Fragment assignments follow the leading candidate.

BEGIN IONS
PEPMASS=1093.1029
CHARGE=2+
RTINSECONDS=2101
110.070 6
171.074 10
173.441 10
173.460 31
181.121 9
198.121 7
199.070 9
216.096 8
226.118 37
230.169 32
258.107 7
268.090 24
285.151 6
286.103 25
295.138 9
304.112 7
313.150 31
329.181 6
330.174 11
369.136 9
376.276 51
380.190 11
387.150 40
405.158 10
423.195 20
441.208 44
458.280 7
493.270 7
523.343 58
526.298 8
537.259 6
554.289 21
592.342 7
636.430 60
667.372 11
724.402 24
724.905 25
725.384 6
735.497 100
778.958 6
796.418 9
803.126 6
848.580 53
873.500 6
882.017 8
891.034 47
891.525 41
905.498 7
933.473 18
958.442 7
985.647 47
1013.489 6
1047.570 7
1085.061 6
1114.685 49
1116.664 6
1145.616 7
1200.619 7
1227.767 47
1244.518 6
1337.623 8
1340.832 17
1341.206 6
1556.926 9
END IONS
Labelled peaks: {"376.276": "y1", "523.343": "y2", "636.430": "y3", "735.497": "y4", "848.580": "y5", "985.647": "y6", "1114.685": "y7", "1227.767": "y8", "1340.832": "y9", "891.034": "y13++", "304.112": "b3", "405.158": "b4", "958.442": "b9", "1337.623": "b12", "882.017": "y13-H2O++", "199.070": "b2-H2O", "286.103": "b3-H2O", "387.150": "b4-H2O", "216.096": "QS internal", "226.118": "PQ internal", "295.138": "PQS-H2O internal", "313.150": "PQS internal", "329.181": "SQI internal", "380.190": "IEH internal", "441.208": "PQSQ internal", "554.289": "PQSQI internal", "110.070": "imm H", "230.169": "whole tag"}
Best candidate: (+42.01)-SSSTPQSQIIEHIVLFK(+229.16) (99%)
Modified residues: acetylation on the N-terminus and a TMT 6/10/11-plex tag on K17
Calculated monoisotopic mass: 2184.1993 Da
Error: -3.7 ppm
Observed mass: 2184.191 Da
Residues the ladder does not order: S1-S3, P5-Q8

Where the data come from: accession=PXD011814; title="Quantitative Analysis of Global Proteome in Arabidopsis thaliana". Organism of origin: Arabidopsis thaliana. Digestion enzyme: trypsin. Acquired on Q Exactive with HCD.